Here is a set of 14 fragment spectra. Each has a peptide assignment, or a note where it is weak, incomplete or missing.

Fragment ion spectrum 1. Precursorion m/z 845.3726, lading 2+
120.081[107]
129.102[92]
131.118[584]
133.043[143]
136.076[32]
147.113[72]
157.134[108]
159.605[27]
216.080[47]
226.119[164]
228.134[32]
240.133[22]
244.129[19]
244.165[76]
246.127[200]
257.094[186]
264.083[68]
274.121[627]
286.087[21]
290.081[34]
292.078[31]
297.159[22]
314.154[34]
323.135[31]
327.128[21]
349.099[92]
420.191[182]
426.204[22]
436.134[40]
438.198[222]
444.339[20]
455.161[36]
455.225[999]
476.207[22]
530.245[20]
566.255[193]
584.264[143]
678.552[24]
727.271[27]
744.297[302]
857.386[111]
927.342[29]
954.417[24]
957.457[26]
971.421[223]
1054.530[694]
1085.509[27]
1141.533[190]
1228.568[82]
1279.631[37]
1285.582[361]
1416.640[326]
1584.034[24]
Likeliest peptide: LC[Carbamidomethyl]MGSGLNLC[Carbamidomethyl]EPNN[Ammonia-loss]K
Estimated probability: 60%
Other candidates: LC[Carbamidomethyl]MGSGLNLC[Carbamidomethyl]EPN[Ammonia-loss]NK (prob. 15%)
Same sequence; the site is what is uncertain.
Identified fragments (first sequence):
129.102: y1-H2O
133.043: C(cam) immonium
147.113: y1
226.119: y2-H2O
228.134: int(LN)
244.129: y2
246.127: a2
264.083: int(C[Carbamidomethyl]M-CO)
274.121: b2
290.081: int(C[Carbamidomethyl]E)
292.078: int(C[Carbamidomethyl]M)
349.099: int(C[Carbamidomethyl]MG)
420.191: y7-H2O++
436.134: int(C[Carbamidomethyl]MGS)
438.198: y4-NH3
455.225: y4
566.255: y5-H2O
584.264: y5
727.271: y6-NH3
744.297: y6
857.386: y7
971.421: y8
1141.533: y10
1228.568: y11
1285.582: y12
1416.640: y13

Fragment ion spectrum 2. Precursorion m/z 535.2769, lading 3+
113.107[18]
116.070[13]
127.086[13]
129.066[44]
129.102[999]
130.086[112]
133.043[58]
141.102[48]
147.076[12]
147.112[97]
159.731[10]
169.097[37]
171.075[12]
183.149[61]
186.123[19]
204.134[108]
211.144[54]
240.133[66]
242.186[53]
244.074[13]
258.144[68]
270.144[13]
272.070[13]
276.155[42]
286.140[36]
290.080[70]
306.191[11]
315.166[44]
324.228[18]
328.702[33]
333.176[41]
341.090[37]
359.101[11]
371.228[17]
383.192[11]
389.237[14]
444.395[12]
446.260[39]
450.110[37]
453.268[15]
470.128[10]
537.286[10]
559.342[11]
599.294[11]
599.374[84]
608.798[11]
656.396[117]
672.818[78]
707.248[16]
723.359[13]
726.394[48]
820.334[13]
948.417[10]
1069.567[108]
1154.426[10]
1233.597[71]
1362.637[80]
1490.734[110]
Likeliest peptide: LKEC[Carbamidomethyl]C[Carbamidomethyl]EKPLLE[Carbamidomethyl]K
Estimated probability: 70%
Other candidates: n/a
Identified fragments:
129.102: y1-H2O
130.086: y1-NH3
133.043: C(cam) immonium
147.112: y1
242.186: b2
315.166: y2-H2O
324.228: int(PLL)
328.702: y5++
333.176: y2
371.228: b3
446.260: y3
450.110: int(EC[Carbamidomethyl]C[Carbamidomethyl])
537.286: y8++
559.342: y4
656.396: y5
672.818: y10-H2O++
820.334: b6
1233.597: y9
1362.637: y10
1490.734: y11

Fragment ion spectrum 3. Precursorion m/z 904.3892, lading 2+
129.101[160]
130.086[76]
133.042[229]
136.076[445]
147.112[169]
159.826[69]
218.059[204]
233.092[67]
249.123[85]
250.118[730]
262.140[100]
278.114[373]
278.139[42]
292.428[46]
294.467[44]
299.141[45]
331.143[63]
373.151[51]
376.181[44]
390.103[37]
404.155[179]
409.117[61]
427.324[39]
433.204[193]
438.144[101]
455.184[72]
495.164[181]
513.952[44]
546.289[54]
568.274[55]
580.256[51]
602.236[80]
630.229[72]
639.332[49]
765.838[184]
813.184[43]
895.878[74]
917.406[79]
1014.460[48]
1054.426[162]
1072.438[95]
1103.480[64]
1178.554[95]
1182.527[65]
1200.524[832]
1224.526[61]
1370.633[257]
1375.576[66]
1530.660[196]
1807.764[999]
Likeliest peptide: none found

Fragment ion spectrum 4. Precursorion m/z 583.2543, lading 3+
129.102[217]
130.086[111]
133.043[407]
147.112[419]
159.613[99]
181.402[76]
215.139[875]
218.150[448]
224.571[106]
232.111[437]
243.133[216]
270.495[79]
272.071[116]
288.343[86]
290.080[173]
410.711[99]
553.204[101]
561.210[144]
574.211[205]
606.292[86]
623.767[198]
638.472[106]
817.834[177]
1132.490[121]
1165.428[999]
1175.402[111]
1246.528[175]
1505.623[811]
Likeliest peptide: IEC[Carbamidomethyl]VSAETTEDC[Carbamidomethyl]IAK + a sodium ion in place of a proton (+21.982 Da) (site open)
Estimated probability: 40%
Other candidates: n/a
Identified fragments:
129.102: y1-H2O
130.086: y1-NH3
133.043: C(cam) immonium
147.112: y1
215.139: a2
218.150: y2
243.133: b2
272.071: int(EC[Carbamidomethyl]-H2O)
290.080: int(EC[Carbamidomethyl])
606.292: y5
623.767: y11++
817.834: y14++
1246.528: y11
1505.623: y13

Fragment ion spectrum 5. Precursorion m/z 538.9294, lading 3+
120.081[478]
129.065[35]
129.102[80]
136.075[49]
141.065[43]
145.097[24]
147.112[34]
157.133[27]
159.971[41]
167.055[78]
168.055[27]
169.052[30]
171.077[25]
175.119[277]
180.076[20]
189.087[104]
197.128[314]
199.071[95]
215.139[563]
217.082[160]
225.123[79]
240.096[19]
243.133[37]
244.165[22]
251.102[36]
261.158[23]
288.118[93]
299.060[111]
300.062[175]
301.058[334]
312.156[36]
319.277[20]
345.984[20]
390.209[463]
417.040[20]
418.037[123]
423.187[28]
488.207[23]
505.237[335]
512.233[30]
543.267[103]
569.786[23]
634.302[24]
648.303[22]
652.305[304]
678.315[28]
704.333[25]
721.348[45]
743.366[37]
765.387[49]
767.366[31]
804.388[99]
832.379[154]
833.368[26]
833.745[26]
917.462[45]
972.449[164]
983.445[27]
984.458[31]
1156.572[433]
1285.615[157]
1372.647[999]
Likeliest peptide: unidentified

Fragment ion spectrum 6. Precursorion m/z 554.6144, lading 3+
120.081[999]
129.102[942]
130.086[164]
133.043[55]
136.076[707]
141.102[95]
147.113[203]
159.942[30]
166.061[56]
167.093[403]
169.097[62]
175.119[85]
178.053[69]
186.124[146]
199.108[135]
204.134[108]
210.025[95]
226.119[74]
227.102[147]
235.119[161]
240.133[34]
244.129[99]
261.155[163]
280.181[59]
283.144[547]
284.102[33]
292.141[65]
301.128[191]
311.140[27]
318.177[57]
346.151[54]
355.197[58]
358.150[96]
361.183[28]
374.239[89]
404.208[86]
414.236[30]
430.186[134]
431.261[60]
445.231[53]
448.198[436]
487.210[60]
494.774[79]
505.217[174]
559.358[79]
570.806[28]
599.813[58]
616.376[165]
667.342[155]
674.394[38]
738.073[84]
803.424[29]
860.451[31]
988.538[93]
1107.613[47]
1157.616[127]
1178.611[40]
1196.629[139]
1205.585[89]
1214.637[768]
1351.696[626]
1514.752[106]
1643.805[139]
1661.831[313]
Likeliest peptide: FYHPEK[Carbamidomethyl]EDGKLNK
Estimated probability: 35%
Other candidates: FYHPEKE[Carbamidomethyl]DGKLNK (prob. 20%); FYHPEKEDGK[Carbamidomethyl]LNK (prob. 15%)
Same sequence; the site is what is uncertain.
Identified fragments (first sequence):
120.081: F immonium
129.102: y1-H2O
130.086: y1-NH3
136.076: Y immonium
147.113: y1
186.124: int(GK)
199.108: int(PE-CO)
227.102: int(PE)
235.119: int(HP)
244.129: y2-NH3
261.155: y2
280.181: y5++
283.144: a2
301.128: int(YH)
311.140: b2
374.239: y3
414.236: int(DGKL)
430.186: b3-H2O
448.198: b3
494.774: y8++
559.358: y5
667.342: y11-H2O++
803.424: y7
988.538: y8
1196.629: y10-H2O
1214.637: y10
1351.696: y11
1514.752: y12
1661.831: p

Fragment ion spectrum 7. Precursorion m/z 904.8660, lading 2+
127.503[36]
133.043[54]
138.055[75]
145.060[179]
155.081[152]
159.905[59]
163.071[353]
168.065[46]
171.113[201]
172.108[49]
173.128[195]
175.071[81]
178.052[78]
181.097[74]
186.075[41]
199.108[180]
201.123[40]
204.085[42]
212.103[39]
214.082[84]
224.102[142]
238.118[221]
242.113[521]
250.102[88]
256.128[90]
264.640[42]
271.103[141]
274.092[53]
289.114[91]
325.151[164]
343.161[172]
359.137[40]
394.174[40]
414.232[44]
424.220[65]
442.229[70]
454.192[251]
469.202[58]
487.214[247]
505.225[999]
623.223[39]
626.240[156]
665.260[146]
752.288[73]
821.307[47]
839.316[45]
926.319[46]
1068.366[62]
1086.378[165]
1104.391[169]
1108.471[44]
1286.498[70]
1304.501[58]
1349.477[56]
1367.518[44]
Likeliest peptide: SLPGSPDGN[Deamidated]GSSSC[Carbamidomethyl]PTGSSG
Estimated probability: 90%
Other candidates: n/a
Identified fragments:
133.043: C(cam) immonium
145.060: y2-H2O
155.081: int(PG)
163.071: y2
171.113: int(PT-CO)
173.128: a2
175.071: int(SS)
181.097: int(PT-H2O)
199.108: int(PT)
201.123: b2
224.102: int(PGS-H2O)
238.118: int(PTG-H2O)
242.113: int(PGS)
250.102: y3
256.128: int(PTG)
289.114: y4-H2O
343.161: int(PTGS)
359.137: int(C[Carbamidomethyl]PT)
414.232: a5
424.220: b5-H2O
442.229: b5
454.192: int(PGSPD)
487.214: y6-H2O
505.225: y6
665.260: y7
752.288: y8
821.307: y9-H2O
839.316: y9
1286.498: b14-H2O
1304.501: b14
1349.477: y15-H2O

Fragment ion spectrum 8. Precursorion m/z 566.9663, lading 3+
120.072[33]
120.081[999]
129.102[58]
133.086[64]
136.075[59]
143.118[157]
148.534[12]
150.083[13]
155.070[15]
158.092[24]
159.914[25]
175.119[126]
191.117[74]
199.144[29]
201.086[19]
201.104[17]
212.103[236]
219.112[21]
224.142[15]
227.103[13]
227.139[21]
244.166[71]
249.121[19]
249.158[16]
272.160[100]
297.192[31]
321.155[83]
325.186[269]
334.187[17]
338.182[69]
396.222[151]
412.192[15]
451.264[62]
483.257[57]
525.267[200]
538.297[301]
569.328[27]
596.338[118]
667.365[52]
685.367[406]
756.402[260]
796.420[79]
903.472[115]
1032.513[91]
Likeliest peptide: [Carbamidomethyl]-ITPNLAEFAFSLYR
Estimated probability: 70%
Other candidates: n/a
Identified fragments:
120.081: F immonium
136.075: Y immonium
143.118: a1
158.092: y1-NH3
175.119: y1
191.117: int(FA-CO)
201.086: int(AE)
212.103: int(PN)
219.112: int(FA)
244.166: a2
272.160: b2
321.155: y2-NH3
325.186: int(PNL)
338.182: y2
396.222: int(PNLA)
451.264: y3
483.257: b4
525.267: int(PNLAE)
538.297: y4
596.338: b5
685.367: y5
756.402: y6
796.420: b7
903.472: y7
1032.513: y8

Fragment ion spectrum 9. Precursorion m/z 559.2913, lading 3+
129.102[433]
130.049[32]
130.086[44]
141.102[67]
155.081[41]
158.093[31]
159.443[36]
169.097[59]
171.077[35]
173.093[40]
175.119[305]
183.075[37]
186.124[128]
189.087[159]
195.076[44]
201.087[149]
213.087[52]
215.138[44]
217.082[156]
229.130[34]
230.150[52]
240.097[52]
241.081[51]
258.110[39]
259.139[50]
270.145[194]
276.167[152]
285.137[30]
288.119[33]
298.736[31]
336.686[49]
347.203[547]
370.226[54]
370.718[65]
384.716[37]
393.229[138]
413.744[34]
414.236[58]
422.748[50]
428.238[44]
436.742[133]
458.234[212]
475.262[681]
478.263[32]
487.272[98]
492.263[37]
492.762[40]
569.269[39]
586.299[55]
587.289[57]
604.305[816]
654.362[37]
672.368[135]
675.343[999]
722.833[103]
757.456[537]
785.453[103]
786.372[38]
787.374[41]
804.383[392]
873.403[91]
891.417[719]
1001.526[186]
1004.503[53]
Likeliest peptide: [Carbamidomethyl]-TKKQELSEAEQATR
Estimated probability: 25%
Other candidates: TKK[Carbamidomethyl]QELSEAEQATR (prob. 25%); TKKQE[Carbamidomethyl]LSEAEQATR (prob. 20%)
Same sequence; the site is what is uncertain.
Identified fragments (first sequence):
155.081: int(AT-H2O)
158.093: y1-NH3
173.093: int(AT)
175.119: y1
183.075: int(EA-H2O)
189.087: int(SE-CO)
201.087: int(EA)
217.082: int(SE)
229.130: y4-H2O++
240.097: int(QE-H2O)
258.110: int(QE)
259.139: y2-NH3
270.145: b2-NH3
276.167: y2
288.119: int(SEA)
336.686: b5++
347.203: y3
384.716: b6-NH3++
393.229: b6++
436.742: b7++
458.234: y4-NH3
475.262: y4
492.263: b8-H2O++
492.762: b8-H2O++ 13C
586.299: y5-H2O
604.305: y5
654.362: b5-H2O
672.368: b5
675.343: y6
757.456: a6
785.453: b6
786.372: y7-H2O
804.383: y7
873.403: y8-H2O
891.417: y8
1001.526: b8
1004.503: y9

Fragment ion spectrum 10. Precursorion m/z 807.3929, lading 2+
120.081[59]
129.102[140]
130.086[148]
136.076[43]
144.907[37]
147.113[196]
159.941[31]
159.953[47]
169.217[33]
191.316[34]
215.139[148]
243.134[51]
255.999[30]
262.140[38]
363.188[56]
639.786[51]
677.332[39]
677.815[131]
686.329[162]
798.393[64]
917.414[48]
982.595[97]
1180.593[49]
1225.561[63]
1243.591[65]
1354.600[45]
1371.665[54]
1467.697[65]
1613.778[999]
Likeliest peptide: LEQGENVFLQATDK and a sodium ion in place of a proton (+21.982 Da), position not fixed by the fragments
Estimated probability: 40%
Other candidates: n/a
Identified fragments:
120.081: F immonium
129.102: y1-H2O
130.086: y1-NH3
147.113: y1
215.139: a2
243.134: b2
262.140: y2
363.188: y3
677.815: y12-NH3++
686.329: y12++
798.393: p-H2O++
1243.591: y11
1613.778: p

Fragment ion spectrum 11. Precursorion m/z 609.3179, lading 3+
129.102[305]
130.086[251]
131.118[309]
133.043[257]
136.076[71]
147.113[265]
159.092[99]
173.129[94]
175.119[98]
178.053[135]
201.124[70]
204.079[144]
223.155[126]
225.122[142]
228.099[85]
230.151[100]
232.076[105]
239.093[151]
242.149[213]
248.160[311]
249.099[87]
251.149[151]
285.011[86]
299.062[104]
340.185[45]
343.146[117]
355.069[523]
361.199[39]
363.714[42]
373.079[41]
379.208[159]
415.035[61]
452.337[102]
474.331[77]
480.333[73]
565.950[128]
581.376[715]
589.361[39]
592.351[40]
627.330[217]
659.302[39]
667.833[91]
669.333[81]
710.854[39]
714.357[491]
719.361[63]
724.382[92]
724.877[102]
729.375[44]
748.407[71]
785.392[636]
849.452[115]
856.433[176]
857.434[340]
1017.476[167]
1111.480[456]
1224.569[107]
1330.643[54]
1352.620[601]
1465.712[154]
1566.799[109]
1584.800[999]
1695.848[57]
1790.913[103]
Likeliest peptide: LQHLENELTHDIITK with a sodium ion in place of a proton (+21.982 Da); the site is not settled
Estimated probability: 90%
Other candidates: n/a
Identified fragments:
129.102: y1-H2O
130.086: y1-NH3
147.113: y1
225.122: b2-NH3
230.151: y2-H2O
242.149: b2
248.160: y2
361.199: b3-H2O
363.714: y6++
379.208: b3
474.331: y4
589.361: y5
667.833: y11++
724.382: y12++
724.877: y12++ 13C
1352.620: b11
1465.712: b12
1566.799: y13-H2O
1584.800: y13
1695.848: y14-NH3

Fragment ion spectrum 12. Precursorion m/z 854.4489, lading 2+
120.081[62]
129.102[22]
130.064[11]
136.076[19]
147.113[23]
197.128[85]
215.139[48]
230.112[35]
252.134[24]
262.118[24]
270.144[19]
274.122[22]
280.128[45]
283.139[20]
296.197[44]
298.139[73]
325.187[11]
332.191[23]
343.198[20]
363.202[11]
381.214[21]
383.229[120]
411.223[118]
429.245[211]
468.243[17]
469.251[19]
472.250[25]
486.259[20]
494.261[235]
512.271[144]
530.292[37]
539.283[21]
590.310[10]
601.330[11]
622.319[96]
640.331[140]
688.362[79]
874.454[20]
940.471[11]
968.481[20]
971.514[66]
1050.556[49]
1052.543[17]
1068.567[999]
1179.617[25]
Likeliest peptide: unknown

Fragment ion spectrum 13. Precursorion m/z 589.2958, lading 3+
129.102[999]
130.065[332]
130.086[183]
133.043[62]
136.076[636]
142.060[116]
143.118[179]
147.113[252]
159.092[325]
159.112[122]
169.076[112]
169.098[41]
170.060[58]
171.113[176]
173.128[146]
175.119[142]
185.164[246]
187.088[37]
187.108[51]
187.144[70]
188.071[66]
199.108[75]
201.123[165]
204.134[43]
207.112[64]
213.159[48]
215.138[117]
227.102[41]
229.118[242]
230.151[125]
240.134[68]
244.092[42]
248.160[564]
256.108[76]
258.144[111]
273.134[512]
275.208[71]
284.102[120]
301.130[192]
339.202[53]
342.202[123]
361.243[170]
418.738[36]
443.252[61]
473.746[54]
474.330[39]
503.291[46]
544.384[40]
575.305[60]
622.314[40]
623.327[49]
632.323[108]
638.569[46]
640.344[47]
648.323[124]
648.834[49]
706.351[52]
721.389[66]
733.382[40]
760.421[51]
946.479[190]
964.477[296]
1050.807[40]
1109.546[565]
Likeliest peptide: NWGLSVYADK[Carbamidomethyl]PETTK
Estimated probability: 40%
Other candidates: NWGLSVYADKPE[Carbamidomethyl]TTK (prob. 35%)
Same sequence; the site is what is uncertain.
Identified fragments (first sequence):
129.102: y1-H2O
130.086: y1-NH3
136.076: Y immonium
143.118: int(GL-CO)
147.113: y1
159.092: W immonium
159.112: int(SV-CO)
169.098: int(SV-H2O)
171.113: int(GL)
173.128: int(LS-CO)
187.108: int(SV)
199.108: int(PE-CO)
201.123: int(LS)
227.102: int(PE)
230.151: y2-H2O
240.134: int(GLS-H2O)
248.160: y2
258.144: int(GLS)
273.134: a2
284.102: b2-NH3
301.130: b2
473.746: y8++
575.305: y5
648.323: y11++
733.382: y13++
760.421: y6
946.479: y8
1109.546: y9

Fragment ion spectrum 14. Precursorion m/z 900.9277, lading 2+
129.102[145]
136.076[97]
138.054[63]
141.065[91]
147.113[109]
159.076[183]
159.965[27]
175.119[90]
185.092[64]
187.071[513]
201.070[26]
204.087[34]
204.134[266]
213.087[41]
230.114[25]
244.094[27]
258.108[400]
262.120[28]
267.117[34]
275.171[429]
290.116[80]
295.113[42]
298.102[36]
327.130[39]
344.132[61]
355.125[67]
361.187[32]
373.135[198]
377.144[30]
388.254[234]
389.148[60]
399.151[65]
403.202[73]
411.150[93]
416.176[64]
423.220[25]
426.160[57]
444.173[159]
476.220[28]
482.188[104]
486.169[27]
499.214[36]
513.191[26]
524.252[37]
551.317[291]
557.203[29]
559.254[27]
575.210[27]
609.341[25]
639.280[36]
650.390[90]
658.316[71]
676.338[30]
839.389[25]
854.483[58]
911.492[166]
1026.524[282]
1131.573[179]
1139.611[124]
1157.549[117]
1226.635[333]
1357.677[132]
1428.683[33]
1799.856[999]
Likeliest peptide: GEADAMSLDGGFVYIAGK
Estimated probability: 99%
Other candidates: n/a
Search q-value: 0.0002 | Cleavage: one end was not made by the enzyme
Identified fragments:
129.102: y1-H2O
136.076: Y immonium
147.113: y1
159.076: a2
187.071: b2
204.134: y2
230.114: a3
258.108: b3
262.120: int(GGF)
275.171: y3
290.116: int(AMS)
355.125: b4-H2O
361.187: int(GGFV)
373.135: b4
377.144: int(DGGF)
388.254: y4
389.148: int(ADAM)
403.202: int(AMSL)
416.176: a5
426.160: b5-H2O
444.173: b5
551.317: y5
557.203: b6-H2O
575.210: b6
650.390: y6
854.483: y8
911.492: y9
1026.524: y10
1139.611: y11
1226.635: y12
1357.677: y13

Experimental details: Species sampled: Homo sapiens. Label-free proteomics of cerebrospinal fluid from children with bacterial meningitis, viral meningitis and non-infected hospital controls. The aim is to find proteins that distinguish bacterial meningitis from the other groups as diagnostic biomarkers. Proteins were subjected to digestion with trypsin. The peptides were measured on Q Exactive. Where isotope peaks gave a fragment's charge, it was converted to its singly charged m/z.